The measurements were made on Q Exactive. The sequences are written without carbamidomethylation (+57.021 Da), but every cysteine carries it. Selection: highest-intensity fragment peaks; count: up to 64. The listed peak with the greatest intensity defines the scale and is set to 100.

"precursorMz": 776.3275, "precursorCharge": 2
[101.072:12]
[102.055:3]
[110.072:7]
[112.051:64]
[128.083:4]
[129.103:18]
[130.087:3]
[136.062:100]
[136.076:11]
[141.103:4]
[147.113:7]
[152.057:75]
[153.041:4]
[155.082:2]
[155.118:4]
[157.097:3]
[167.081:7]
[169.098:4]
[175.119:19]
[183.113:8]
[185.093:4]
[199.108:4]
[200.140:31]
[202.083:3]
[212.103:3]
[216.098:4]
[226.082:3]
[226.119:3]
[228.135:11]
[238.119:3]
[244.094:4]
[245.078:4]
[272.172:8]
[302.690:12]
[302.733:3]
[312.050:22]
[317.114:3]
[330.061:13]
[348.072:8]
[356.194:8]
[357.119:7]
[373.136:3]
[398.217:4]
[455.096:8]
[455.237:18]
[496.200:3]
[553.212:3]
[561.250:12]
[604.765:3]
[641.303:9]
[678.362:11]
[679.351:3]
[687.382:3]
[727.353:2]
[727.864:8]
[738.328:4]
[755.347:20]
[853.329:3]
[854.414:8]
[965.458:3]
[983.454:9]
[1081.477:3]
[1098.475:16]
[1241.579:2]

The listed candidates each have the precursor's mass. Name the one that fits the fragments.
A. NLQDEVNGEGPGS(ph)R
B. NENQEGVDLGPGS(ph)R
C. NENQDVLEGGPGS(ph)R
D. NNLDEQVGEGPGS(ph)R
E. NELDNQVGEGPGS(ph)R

NLQDEVNGEGPGS(ph)R, choice A. Matched b and y ions by option: 6 for A, 4 for B, 4 for C, 3 for D and 4 for E.

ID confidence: 0.99
Annotation:
101.072 → Imm-Q
102.055 → Imm-E
175.119 → y1
200.140 → a2
212.103 → internal GPG
226.082 → internal GEG-H2O
228.135 → b2
244.094 → internal GEG
356.194 → b3
373.136 → internal QDE
398.217 → y4-H3PO4
455.237 → y5-H3PO4
496.200 → y4
553.212 → y5
641.303 → y7-H3PO4
755.347 → y8-H3PO4
853.329 → y8
854.414 → y9-H3PO4
983.454 → y10-H3PO4
1098.475 → y11-H3PO4